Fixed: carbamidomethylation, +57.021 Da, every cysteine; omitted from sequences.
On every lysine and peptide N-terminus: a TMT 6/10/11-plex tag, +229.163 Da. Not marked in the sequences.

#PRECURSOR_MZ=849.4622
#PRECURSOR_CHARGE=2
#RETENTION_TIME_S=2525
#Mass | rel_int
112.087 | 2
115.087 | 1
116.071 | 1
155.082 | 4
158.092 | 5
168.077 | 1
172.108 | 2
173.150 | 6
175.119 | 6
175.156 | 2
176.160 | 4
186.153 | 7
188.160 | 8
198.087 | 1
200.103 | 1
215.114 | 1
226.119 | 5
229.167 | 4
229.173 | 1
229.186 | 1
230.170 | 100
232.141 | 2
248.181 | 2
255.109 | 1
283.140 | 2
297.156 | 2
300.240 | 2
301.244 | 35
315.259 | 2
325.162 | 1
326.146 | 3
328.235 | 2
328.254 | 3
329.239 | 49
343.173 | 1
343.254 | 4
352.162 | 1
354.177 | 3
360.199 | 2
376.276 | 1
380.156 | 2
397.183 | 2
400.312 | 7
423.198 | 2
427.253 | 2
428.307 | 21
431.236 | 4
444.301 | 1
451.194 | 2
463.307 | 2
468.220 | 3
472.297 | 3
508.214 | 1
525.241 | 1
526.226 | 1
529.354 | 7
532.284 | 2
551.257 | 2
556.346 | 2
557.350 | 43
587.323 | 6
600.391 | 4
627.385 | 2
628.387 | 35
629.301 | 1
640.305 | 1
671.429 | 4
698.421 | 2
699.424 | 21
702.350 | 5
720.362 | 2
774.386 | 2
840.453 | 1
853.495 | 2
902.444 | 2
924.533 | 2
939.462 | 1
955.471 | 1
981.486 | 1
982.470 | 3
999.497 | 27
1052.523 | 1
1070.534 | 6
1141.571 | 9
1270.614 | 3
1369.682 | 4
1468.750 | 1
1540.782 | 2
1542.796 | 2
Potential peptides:
1. VVEAAPGAAGNTAQGR [confident]
Theoretical neutral mass: 1696.9059 Da | Precursor error: +2.3 ppm | Explained intensity: 79% | Bond coverage: 13 of 15 | Neutral mass: 1696.910 Da | Residues the ladder does not order: A9-N11
Ions assigned:
112.09 R-NH3 immonium
155.08 int PG
158.09 y1-NH3
172.11 int AQ-CO
175.12 y1
200.10 int AQ
215.11 y2-NH3
226.12 int APG
230.17 intact tag
232.14 y2
297.16 int AAPG
301.24 a1
329.24 b1
343.17 y3-NH3
354.18 int PGAAG
360.20 y3
400.31 a2
428.31 b2
431.24 y4
468.22 int PGAAGN
529.35 a3
532.28 y5
557.35 b3
600.39 a4
628.39 b4
629.30 y6-NH3
671.43 a5
699.42 b5
774.39 y8
840.45 prec-H2O 2+
853.50 b7
902.44 y10
924.53 b8
981.49 y11-H2O
982.47 y11-NH3
999.50 y11
1052.52 y12-H2O
1070.53 y12
1141.57 y13
1270.61 y14
1369.68 y15

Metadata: The sample is from Emiliania huxleyi. The sample was digested using trypsin. The peptide ions were fragmented by HCD; the mass spectrometer was Q Exactive HF.